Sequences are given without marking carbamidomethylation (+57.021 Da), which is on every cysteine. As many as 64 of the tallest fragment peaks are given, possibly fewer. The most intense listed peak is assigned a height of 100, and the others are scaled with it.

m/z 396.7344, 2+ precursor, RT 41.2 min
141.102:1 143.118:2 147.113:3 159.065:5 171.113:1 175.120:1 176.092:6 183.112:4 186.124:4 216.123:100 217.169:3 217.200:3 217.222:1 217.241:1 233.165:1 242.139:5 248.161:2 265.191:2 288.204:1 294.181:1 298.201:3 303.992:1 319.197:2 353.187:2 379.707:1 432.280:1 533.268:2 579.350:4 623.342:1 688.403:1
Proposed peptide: NVFLATK
ID confidence: 90%
Also possible: none close
Chemical formula: C37H61N9O10; Calculated monoisotopic mass: 791.4541 Da; Bond coverage: 5 of 6; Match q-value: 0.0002; Measured neutral mass: 791.454 Da; Stretches of unproven order: N1-V2
Annotation:
141.102 1 unassigned
143.118 2 unassigned
147.113 3 y1
159.065 5 unassigned
171.113 1 unassigned
175.120 1 unassigned
176.092 6 unassigned
183.112 4 unassigned
186.124 4 a2
216.123 100 unassigned
217.169 3 unassigned
217.200 3 unassigned
217.222 1 unassigned
217.241 1 unassigned
233.165 1 unassigned
242.139 5 unassigned
248.161 2 y2
265.191 2 unassigned
288.204 1 unassigned
294.181 1 unassigned
298.201 3 unassigned
303.992 1 unassigned
319.197 2 y3
353.187 2 unassigned
379.707 1 unassigned
432.280 1 y4
533.268 2 unassigned
579.350 4 y5
623.342 1 unassigned
688.403 1 unassigned

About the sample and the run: The sample was sourced from Bos taurus. Tissue homogenised with beads, protein extracted and digested with the PreOmics iST kit; peptides in 3% acetonitrile/0.1% formic acid analysed by label-free nanoLC-MS/MS on an M-Class UPLC coupled to a Q Exactive HF-X; MaxQuant/Andromeda search. Recorded for this sample: material: hypothalamic arcuate nucleus. Proteolysis: trypsin. Fragmentation: HCD.